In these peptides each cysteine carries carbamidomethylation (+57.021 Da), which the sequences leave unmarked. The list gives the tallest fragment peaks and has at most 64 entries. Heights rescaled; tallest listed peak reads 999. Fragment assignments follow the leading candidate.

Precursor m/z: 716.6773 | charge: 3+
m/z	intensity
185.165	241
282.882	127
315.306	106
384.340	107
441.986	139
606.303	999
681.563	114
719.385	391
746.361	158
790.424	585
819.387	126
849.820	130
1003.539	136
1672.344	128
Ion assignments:
606.303 y(5)+
719.385 y(6)+ +L
790.424 y(7)+ +A
185.165 a(2)+
Best candidate: LVYDHQNDGSTQALGTCLR
Probability: 60%
Measured neutral mass: 2147.010 Da

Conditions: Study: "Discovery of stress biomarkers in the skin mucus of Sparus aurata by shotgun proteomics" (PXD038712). The biological material was derived from Sparus aurata. The sample: material: skin mucus; treatment: hypoxia. The digest was prepared with trypsin. Instrument: Q Exactive.